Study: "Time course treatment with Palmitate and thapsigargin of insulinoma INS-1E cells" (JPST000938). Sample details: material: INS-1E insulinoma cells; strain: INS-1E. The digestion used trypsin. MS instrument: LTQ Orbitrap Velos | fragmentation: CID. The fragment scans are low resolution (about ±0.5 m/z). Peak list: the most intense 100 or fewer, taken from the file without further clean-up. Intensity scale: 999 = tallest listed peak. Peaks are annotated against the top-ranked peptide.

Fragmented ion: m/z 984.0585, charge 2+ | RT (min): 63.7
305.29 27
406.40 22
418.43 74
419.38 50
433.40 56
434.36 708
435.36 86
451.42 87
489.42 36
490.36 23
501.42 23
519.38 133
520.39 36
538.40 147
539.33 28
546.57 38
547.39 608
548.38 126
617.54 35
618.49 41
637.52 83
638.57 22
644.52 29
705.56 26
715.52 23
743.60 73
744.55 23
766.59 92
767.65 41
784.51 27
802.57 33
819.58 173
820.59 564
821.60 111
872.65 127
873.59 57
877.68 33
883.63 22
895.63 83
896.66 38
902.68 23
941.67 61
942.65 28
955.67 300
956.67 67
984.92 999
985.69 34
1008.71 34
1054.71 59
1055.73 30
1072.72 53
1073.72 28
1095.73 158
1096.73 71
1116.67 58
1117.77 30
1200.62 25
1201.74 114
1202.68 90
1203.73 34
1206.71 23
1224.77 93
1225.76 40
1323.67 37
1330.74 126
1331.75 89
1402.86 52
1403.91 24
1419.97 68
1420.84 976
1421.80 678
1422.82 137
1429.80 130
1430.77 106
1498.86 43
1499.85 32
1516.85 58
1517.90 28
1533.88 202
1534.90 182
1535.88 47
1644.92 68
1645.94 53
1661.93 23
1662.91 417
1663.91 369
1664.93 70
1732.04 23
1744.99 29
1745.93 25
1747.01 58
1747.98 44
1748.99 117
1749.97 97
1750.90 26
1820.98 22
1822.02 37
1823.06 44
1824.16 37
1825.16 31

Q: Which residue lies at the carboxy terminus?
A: It is lysine (K).

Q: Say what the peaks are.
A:
* 1420.84 = y10
* 434.36 = b1
* 1421.80 = y10 iso1
* 547.39 = b2
* 1533.88 = y11
* 1534.90 = y11 iso1
* 1095.73 = y7
* 538.40 = y2
* 519.38 = a2
* 1429.80 = b10
* 872.65 = b5
* 1330.74 = b9
* 1201.74 = b8
* 1430.77 = b10 iso1
* 1224.77 = y8
* 766.59 = y4
* 1202.68 = b8 iso1
* 1331.75 = b9 iso1
* 451.42 = y1
* 435.36 = b1 iso1
* 637.52 = y3
* 895.63 = y5
* 743.60 = b4
* 1096.73 = y7 iso1
* 941.67 = b6-H2O
* 1054.71 = b7-H2O
* 873.59 = b5 iso1
* 433.40 = y1-H2O
* 1072.72 = b7
* 1402.86 = y10-H2O
* 1498.86 = b11-H2O
* 1225.76 = y8 iso1
* 896.66 = y5 iso1
* 1008.71 = y6
* 1499.85 = b11-H2O iso1
* 1055.73 = b7-H2O iso1
* 644.52 = b3
* 942.65 = b6-H2O iso1
* 539.33 = y2 iso1
* 1073.72 = b7 iso1
* 1403.91 = y10-H2O iso1
* 715.52 = a4
* 1206.71 = y8-H2O
* 744.55 = b4 iso1
* 638.57 = y3 iso1
* 406.40 = a1

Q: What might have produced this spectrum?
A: [iTRAQ8plex]-EIPVESIEEVSK[iTRAQ8plex]
Estimated probability: 0.99
Alternative assignments: nothing close

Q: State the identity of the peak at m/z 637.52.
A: It is y3 at m/z 637.52: the last 3 residues (VSK), charge 1+.

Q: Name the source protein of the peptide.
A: Protein O-GlcNAcase (Oga, Q8VIJ5, Rattus norvegicus), residues 258 to 269; it is shared, with other genes numbering 1.